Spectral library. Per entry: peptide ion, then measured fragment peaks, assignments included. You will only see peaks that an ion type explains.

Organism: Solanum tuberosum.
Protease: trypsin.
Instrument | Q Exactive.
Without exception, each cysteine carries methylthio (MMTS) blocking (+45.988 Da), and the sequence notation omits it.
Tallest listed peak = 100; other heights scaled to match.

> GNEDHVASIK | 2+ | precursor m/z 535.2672
110.072 32.8 "H immonium",
129.103 71.1 "y1-H2O",
130.087 100.0 "y1-NH3",
144.077 6.0 "a2",
147.114 99.5 "y1",
172.073 48.0 "b2",
237.135 8.8 "internal-HV",
253.095 12.1 "internal-DH",
260.197 16.3 "y2",
284.088 13.2 "b3-NH3",
347.229 18.6 "y3",
352.160 9.8 "internal-DHV",
364.125 7.2 "internal-EDH-H2O",
382.137 9.7 "internal-EDH",
418.266 37.2 "y4",
517.333 22.4 "y5",
525.204 14.4 "a5",
553.199 26.3 "b5",
624.273 15.4 "a6",
635.243 8.6 "b6-NH3",
652.271 28.5 "b6",
654.393 21.5 "y6",
706.275 6.2 "b7-NH3",
723.303 15.7 "b7",
769.419 19.1 "y7",
792.324 29.2 "b8-H2O",
810.337 22.7 "b8",
898.463 13.4 "y8",
905.406 8.8 "b9-H2O"
Assignment confidence: 99%